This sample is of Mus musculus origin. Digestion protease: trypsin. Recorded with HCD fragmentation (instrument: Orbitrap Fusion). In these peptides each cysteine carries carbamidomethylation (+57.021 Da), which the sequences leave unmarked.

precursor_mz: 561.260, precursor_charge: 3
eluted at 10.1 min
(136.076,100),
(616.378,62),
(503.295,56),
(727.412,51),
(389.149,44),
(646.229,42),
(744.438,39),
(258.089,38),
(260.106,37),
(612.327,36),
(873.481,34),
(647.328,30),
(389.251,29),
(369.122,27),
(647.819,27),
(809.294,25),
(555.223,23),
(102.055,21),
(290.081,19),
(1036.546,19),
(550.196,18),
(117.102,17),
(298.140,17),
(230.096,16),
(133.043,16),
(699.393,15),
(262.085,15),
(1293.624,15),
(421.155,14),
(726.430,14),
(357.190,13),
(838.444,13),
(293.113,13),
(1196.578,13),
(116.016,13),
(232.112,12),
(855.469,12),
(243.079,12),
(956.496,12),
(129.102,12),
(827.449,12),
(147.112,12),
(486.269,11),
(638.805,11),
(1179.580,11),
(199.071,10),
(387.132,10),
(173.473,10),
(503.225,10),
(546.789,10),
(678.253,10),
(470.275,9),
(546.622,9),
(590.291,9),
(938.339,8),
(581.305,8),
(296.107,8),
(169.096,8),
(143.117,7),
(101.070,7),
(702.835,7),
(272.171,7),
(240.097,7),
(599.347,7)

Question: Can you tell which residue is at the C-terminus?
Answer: Lysine, i.e. K.

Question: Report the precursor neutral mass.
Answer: Computed: 1680.758 Da. Method: (m/z − 1.00728) × 3.

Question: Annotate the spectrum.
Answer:
- 101.070: imm(Q)
- 102.055: imm(E)
- 129.102: y(1)-H2O
- 133.043: imm(C(cam))
- 136.076: imm(Y)
- 147.112: y(1)
- 230.096: internal PC-CO
- 232.112: a(2)
- 258.089: internal PC
- 260.106: b(2)
- 262.085: internal CE-CO
- 290.081: internal CE
- 293.113: internal YE
- 357.190: internal NK(gg)
- 369.122: internal CEP-H2O
- 387.132: internal CEP
- 389.149: b(3)
- 389.251: y(2)
- 421.155: internal PCY
- 470.275: internal LNK(gg)
- 486.269: y(3)-NH3
- 503.295: y(3)
- 550.196: internal EPCY
- 599.347: y(4)-NH3
- 616.378: y(4)
- 638.805: y(9)-NH3 2+
- 646.229: b(5)
- 678.253: internal PCYEQ
- 702.835: y(10)-H2O 2+
- 727.412: y(5)-NH3
- 744.438: y(5)
- 809.294: b(6)
- 855.469: y(6)-H2O
- 873.481: y(6)
- 938.339: b(7)
- 1036.546: y(7)
- 1196.578: y(8)
- 1293.624: y(9)

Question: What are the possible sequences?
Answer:
1. VCEPCYEQLNK(gg)K, probability 99%

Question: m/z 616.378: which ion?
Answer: The peak at m/z 616.378 belongs to y(4), i.e. the last 4 residues (LNKK), charge 1+.